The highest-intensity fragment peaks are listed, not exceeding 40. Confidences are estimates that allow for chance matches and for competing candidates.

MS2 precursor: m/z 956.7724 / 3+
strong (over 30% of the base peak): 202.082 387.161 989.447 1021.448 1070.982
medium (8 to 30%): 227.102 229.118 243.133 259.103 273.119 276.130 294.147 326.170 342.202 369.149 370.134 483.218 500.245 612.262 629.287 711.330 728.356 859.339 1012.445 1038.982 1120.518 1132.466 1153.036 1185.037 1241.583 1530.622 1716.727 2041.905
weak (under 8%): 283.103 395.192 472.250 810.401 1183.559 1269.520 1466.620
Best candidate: NSGQIEVVPEVSVSSSHSSVSSC(+45.99)LEM(+15.99)K, probability 99%
Chemical formula: C116H194N32O46S3; Calculated mass: 2867.2987 Da; Error: -1.2 ppm; Intensity explained: 94%; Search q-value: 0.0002; From protein: PHD finger protein 3 (PHF3, Q92576); Taxon: Homo sapiens; Measured neutral mass: 2867.295 Da
Fragment ions:
b2 202.08
int PE 227.10
int EV 229.12
int IE 243.13
b3 259.10
int SGQ 273.12
y2 294.15
int VPE 326.17
int IEV 342.20
b4-H2O 369.15
b4-NH3 370.13
b4 387.16
a5 472.25
b5-NH3 483.22
b5 500.25
b6-NH3 612.26
b6 629.29
b7-NH3 711.33
b7 728.36
b8-NH3 810.40
y7 859.34
y19-CH4SO++ 989.45
y19-H2O++ 1012.45
y19++ 1021.45
y20-CH4SO++ 1038.98
y20++ 1070.98
y21++ 1120.52
y10 1132.47
y22-CH4SO++ 1153.04
y22++ 1185.04
y23++ 1241.58
y11 1269.52
y14-CH4SO 1466.62
y14 1530.62
y16 1716.73
y19 2041.91

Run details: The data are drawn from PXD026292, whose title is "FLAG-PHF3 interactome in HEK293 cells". The analysed material came from Homo sapiens. The study identifies PHF3 as a reader of the phosphorylated RNA polymerase II C-terminal domain and a regulator of transcription and mRNA stability. This dataset maps the PHF3 interactome: FLAG-tagged PHF3 was transiently expressed in HEK293T cells and immunoprecipitated with anti-FLAG beads, with empty-vector immunoprecipitations as controls, across several independent experiments. Sample conditions: strain: HEK293T; material: cells (anti-FLAG immunoprecipitate); time: 48 h after transfection. The protease used was trypsin. Fragmentation: HCD; instrument: Q Exactive.